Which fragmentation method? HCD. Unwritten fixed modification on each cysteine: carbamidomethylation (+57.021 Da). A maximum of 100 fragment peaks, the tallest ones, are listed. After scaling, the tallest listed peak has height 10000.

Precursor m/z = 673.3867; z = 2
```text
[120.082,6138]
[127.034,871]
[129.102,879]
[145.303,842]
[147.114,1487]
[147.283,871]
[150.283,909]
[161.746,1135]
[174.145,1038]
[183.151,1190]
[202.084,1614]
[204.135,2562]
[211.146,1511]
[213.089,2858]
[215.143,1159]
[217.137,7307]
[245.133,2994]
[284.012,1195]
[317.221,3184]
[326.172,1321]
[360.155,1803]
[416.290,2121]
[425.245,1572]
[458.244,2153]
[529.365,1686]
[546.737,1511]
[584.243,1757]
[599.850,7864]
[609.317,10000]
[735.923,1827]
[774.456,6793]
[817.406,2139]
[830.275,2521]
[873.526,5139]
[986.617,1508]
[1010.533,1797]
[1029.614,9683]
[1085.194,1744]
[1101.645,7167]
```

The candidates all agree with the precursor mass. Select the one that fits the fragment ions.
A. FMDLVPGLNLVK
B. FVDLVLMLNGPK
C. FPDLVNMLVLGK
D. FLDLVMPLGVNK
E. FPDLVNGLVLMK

Result: C, FPDLVNMLVLGK. In terms of matched b and y ions, the counts are 2 for A, 2 for B, 13 for C, 2 for D and 8 for E.

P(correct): 99%
Identified fragments: immonium F 120.082, y1-H2O 129.102, y1 147.114, y2 204.135, internal PD 213.089, a2 217.137, b2 245.133, y3 317.221, internal PDL 326.172, b3 360.155, y4 416.290, internal PDLV 425.245, internal LVNM 458.244, y5 529.365, y11(2+) 599.850, y7 774.456, b7 817.406, y8 873.526, y9 986.617, y10 1101.645